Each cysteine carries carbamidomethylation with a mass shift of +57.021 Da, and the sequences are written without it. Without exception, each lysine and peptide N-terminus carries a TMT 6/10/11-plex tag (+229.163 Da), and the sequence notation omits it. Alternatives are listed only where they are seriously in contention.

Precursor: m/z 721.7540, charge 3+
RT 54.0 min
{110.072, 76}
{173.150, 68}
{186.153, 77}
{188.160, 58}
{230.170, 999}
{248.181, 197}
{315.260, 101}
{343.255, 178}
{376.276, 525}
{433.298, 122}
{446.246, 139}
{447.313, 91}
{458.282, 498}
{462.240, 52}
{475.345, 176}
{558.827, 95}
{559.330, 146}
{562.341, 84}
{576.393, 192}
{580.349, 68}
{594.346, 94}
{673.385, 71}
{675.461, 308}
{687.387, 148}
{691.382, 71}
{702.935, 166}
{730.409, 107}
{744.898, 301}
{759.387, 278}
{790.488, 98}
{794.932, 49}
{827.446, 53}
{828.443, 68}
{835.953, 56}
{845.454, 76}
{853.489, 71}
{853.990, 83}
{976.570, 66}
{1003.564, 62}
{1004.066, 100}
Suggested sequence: LDWDKAWDVTVK
Estimated probability: 99%
Other possibilities: none
Mass error: +2.7 ppm; Explained intensity: 72%; Cleavages seen: 10 of 11; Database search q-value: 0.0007; Species: Mus musculus; Measured neutral mass: 2162.240 Da
Labelled peaks: 230.170 cleaved tag | 376.276 y1 | 458.282 b2 | 675.461 y4 | 744.898 b8^2+ | 759.387 b4 | 576.393 y3 | 343.255 b1 | 475.345 y2 | 702.935 y8^2+ | 687.387 b7^2+ | 730.409 int(WDKA) | 315.260 a1 | 790.488 y5 | 558.827 b5^2+ | 594.346 b6^2+ | 853.990 y10^2+ 13C | 853.489 y10^2+ | 976.570 y6 | 835.953 b10-H2O^2+

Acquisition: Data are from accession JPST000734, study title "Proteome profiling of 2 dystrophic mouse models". The origin of the sample is Mus musculus. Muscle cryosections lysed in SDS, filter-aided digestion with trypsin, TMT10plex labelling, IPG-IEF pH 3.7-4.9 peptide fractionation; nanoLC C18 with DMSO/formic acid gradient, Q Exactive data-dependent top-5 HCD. Recorded for this sample: strain: C57BL/6 background; material: tibialis anterior muscle; health: mixed: healthy and Duchenne muscular dystrophy models; time: 16 weeks of age; multiplexed genotypes: wild type, mdx, mdx52 (3 mice each); fraction: IEF fraction 40. Enzymatic digestion was performed using trypsin. Setup: Q Exactive, HCD.